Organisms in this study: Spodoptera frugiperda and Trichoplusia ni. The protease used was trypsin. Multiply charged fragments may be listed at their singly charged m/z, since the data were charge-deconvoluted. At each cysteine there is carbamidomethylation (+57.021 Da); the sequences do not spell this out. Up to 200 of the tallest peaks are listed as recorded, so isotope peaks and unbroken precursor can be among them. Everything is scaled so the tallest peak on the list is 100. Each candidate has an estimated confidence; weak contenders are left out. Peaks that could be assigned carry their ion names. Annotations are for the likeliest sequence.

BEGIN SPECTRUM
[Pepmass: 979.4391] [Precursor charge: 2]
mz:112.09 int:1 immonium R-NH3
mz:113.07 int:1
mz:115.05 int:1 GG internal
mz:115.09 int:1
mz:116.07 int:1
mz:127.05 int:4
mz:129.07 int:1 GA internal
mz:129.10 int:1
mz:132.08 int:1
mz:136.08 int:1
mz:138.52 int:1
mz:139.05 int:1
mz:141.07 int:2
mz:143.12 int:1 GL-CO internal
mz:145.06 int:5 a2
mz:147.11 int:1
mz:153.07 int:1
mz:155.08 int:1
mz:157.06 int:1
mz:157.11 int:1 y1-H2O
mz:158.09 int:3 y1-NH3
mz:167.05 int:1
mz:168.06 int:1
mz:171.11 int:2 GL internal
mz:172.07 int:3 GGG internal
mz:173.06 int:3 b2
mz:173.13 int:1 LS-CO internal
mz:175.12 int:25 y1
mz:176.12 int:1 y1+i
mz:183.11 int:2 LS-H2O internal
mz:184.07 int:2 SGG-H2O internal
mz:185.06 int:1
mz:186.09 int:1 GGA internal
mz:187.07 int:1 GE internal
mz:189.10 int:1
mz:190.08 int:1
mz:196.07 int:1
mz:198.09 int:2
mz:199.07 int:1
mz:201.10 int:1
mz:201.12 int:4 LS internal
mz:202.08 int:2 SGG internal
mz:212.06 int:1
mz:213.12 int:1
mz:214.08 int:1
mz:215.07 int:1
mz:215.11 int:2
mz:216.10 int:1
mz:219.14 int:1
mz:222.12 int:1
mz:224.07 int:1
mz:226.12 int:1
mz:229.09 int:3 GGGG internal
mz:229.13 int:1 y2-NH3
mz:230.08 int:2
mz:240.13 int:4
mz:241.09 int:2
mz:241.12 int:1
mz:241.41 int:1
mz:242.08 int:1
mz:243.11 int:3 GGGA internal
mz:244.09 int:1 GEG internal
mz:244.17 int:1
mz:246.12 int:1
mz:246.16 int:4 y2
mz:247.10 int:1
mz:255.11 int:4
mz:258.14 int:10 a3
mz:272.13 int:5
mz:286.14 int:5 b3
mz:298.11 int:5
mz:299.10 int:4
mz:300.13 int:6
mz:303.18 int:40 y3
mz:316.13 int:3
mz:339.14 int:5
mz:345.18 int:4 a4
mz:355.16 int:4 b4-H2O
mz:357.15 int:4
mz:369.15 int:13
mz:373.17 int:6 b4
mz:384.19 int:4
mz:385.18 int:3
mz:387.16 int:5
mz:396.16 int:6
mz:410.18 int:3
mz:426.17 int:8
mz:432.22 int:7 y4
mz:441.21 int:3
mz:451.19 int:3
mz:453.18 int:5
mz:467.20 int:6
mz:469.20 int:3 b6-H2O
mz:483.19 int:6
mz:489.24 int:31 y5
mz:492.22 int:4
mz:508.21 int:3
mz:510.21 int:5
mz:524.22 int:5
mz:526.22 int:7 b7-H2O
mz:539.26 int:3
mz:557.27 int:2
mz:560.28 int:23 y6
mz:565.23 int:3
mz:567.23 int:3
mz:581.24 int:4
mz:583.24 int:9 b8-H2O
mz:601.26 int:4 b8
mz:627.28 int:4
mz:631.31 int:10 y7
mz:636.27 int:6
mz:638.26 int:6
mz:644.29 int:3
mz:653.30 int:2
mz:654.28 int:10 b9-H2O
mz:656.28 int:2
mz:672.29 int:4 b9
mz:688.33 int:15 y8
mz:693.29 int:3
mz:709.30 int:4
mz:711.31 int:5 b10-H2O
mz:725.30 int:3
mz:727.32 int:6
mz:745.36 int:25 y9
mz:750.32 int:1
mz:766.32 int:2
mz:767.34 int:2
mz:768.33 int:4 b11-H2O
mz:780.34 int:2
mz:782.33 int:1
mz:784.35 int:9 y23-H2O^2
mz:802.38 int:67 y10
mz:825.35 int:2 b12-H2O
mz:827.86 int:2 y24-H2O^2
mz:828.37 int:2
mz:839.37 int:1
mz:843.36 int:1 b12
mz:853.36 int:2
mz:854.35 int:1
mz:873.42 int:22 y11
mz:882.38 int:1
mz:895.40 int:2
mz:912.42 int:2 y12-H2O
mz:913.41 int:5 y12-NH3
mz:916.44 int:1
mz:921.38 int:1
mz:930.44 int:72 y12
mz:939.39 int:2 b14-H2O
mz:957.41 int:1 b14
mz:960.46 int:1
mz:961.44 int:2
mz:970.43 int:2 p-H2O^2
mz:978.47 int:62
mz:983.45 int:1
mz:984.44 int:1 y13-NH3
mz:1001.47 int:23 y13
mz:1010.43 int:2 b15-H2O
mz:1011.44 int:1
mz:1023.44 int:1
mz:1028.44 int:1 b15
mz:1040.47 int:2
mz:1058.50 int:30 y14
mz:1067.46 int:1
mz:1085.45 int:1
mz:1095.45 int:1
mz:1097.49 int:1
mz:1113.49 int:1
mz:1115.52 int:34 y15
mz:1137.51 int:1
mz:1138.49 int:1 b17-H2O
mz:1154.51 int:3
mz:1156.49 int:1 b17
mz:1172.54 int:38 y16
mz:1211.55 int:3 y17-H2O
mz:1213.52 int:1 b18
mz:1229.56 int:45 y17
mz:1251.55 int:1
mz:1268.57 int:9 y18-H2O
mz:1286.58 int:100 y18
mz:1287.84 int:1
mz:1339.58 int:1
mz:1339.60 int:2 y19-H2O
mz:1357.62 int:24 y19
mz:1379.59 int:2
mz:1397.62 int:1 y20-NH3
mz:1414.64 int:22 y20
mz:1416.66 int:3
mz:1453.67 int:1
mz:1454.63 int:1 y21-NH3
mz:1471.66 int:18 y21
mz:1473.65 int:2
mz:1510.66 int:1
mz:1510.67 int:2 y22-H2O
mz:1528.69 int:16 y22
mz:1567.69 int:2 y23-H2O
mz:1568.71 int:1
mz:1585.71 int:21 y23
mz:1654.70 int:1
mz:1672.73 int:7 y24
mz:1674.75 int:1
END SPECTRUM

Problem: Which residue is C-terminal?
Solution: Arginine, R.

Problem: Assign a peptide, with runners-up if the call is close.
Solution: N(deam)GLSGGGGAGGGGGAGAGGGAAGEGAR
ID confidence: very strong

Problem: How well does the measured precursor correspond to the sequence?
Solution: Taking 979.4390 as the calculated m/z, the error equals +0.1 ppm.

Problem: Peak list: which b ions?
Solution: b2, b3, b4, b8, b9, b12, b14, b15, b17 and b18.